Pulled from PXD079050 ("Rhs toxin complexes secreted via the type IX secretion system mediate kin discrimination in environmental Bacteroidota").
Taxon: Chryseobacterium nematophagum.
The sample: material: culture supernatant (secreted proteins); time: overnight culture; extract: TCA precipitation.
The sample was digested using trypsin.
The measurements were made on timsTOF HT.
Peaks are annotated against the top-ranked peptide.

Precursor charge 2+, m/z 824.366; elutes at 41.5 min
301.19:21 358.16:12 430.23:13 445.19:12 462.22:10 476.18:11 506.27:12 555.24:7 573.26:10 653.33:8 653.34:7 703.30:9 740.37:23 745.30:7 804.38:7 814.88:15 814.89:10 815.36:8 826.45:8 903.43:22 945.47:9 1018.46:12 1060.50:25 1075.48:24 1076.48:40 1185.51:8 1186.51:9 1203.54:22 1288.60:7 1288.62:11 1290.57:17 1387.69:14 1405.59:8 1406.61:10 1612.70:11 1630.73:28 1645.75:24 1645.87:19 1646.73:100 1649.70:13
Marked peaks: y4 = 506.27; y5 +F = 653.33; y6 +S = 740.37; y7 +Y = 903.43; y8 +D = 1018.46; y9 +G = 1075.48; y10 +Q = 1203.54; y11 +S = 1290.57; y12 +D = 1405.59; y12^2 = 703.30; b3 +IED = 358.16; b4 +S = 445.19; b5 +Q = 573.26; b7 +GD = 745.30; y10-NH3 = 1186.51; b5-H2O = 555.24; precursor-H2O^2 = 815.36
Best hit: IEDSQGDYSFDLMK
Confidence in the match: 0.99
Modified residues: none; Elemental formula: C71H106N16O27S; Monoisotopic mass: 1646.7134 Da; Bond coverage: 9 of 13; Observed mass: 1646.717 Da; Stretches of unproven order: I1-E2, D11-K14